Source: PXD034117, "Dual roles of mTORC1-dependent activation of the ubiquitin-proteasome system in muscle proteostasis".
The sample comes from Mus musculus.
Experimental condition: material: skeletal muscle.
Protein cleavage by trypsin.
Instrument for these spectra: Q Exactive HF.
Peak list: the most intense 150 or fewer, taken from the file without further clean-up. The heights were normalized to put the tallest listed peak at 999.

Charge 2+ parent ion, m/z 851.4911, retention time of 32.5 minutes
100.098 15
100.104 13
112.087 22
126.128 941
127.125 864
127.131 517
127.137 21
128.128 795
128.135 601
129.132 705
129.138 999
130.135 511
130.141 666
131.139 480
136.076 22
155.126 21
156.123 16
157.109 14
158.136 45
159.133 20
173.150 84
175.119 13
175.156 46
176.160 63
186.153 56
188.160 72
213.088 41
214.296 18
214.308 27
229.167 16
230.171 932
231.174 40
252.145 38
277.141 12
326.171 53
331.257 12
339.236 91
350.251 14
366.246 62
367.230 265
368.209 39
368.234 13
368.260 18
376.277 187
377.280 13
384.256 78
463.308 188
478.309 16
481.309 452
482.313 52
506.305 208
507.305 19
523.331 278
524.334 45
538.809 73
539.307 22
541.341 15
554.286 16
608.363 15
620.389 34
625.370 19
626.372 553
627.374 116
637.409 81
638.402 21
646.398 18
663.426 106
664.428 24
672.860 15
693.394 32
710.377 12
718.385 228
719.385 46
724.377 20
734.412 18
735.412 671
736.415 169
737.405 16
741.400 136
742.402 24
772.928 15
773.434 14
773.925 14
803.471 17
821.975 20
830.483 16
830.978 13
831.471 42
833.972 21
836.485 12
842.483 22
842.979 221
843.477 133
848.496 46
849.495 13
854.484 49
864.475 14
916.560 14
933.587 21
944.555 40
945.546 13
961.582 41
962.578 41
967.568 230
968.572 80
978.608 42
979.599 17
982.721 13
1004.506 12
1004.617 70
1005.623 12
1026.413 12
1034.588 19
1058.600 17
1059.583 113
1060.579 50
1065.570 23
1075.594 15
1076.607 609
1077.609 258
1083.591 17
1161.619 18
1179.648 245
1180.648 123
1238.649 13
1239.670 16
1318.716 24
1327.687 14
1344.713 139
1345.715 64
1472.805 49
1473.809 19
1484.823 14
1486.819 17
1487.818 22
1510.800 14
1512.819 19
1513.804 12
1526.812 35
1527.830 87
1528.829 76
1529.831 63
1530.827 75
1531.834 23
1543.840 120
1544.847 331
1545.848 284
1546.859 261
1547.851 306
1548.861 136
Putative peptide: (+229.16)-HRPDLIDYSK(+229.16) - 0.99
Modified residues: a TMT 6/10/11-plex tag on the N-terminus and a TMT 6/10/11-plex tag on K10
Molecular formula: C71[13C]8H126N18[15N]2O21
Theoretical neutral mass: 1700.9615 Da
Precursor mass error: +3.6 ppm
Matched intensity: 77%
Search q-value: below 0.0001
Protein: Alpha-actinin-2 (Actn2, Q9JI91)
Species: Mus musculus
Observed mass: 1700.968 Da
Order not fixed by the main ion series: none
What each peak is: 376.277 y1, 463.308 y2, 626.372 y3, 741.400 y4, 854.484 y5, 967.568 y6, 1179.648 y8, 367.230 b1, 523.331 b2, 620.389 b3, 735.412 b4, 848.496 b5, 961.582 b6, 1076.607 b7, 538.809 b7++, 1239.670 b8, 608.363 y3-H2O, 724.377 y4-NH3, 1065.570 y7-NH3, 1318.716 y9-NH3, 506.305 b2-NH3, 718.385 b4-NH3, 830.483 b5-H2O, 831.471 b5-NH3, 944.555 b6-NH3, 1058.600 b7-H2O, 1059.583 b7-NH3, 339.236 a1, 933.587 a6, 842.483 p-H2O++, 842.979 p-NH3++, 213.088 internal PD, 326.171 internal PDL, 554.286 internal PDLID, 112.087 immonium R-NH3, 136.076 immonium Y, 230.171 intact tag, 126.128 tag reporter, 127.125 tag reporter, 127.131 tag reporter, 127.137 tag reporter, 128.128 tag reporter, 128.135 tag reporter, 129.132 tag reporter, 129.138 tag reporter, 130.135 tag reporter, 130.141 tag reporter, 131.139 tag reporter, 231.174 intact tag M+1, 368.234 b1 M+1, 377.280 y1 M+1, 507.305 b2-NH3 M+1, 524.334 b2 M+1, 539.307 b7++ M+1, 627.374 y3 M+1, 719.385 b4-NH3 M+1, 736.415 b4 M+1, 742.402 y4 M+1, 843.477 p-NH3++ M+1, 849.495 b5 M+1, 962.578 b6 M+1, 968.572 y6 M+1, 1060.579 b7-NH3 M+1, 1077.609 b7 M+1, 1180.648 y8 M+1